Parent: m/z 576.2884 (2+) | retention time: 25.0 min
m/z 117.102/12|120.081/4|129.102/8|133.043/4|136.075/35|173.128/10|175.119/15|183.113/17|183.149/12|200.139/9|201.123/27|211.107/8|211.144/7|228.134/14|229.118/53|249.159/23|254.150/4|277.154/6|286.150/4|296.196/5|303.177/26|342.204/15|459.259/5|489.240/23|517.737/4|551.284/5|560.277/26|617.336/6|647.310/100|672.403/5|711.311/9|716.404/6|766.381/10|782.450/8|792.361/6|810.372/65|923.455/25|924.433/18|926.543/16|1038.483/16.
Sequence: LDLYSAGEQR
Match confidence: very high
Lower-ranked matches: none
Chemical formula: C49H78N14O18 | Calculated mass: 1150.5619 Da | Mass error: +0.3 ppm | Intensity explained: 70% | Cleavages seen: 8 of 9 | From protein: Matrix remodeling-associated protein 8 (MXRA8, Q9BRK3) | Position in protein: 89-98 | Protein's organism: Homo sapiens
Fragment annotation:
m/z 117.102/12 (?)|120.081/4 (?)|129.102/8 (?)|133.043/4 (?)|136.075/35 (imm. Y)|173.128/10 (?)|175.119/15 (y1+)|183.113/17 (?)|183.149/12 (?)|200.139/9 (?)|201.123/27 (a2+)|211.107/8 (b2-H2O+)|211.144/7 (?)|228.134/14 (?)|229.118/53 (b2+)|249.159/23 (internal LY-CO)|254.150/4 (?)|277.154/6 (internal LY)|286.150/4 (y2-NH3+)|296.196/5 (?)|303.177/26 (y2+)|342.204/15 (b3+)|459.259/5 (?)|489.240/23 (y4+)|517.737/4 (?)|551.284/5 (?)|560.277/26 (y5+)|617.336/6 (?)|647.310/100 (y6+)|672.403/5 (?)|711.311/9 (?)|716.404/6 (?)|766.381/10 (?)|782.450/8 (?)|792.361/6 (y7-H2O+)|810.372/65 (y7+)|923.455/25 (y8+)|924.433/18 (?)|926.543/16 (?)|1038.483/16 (y9+).

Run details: Organism of origin: Homo sapiens. The technique used to fragment the peptides was HCD.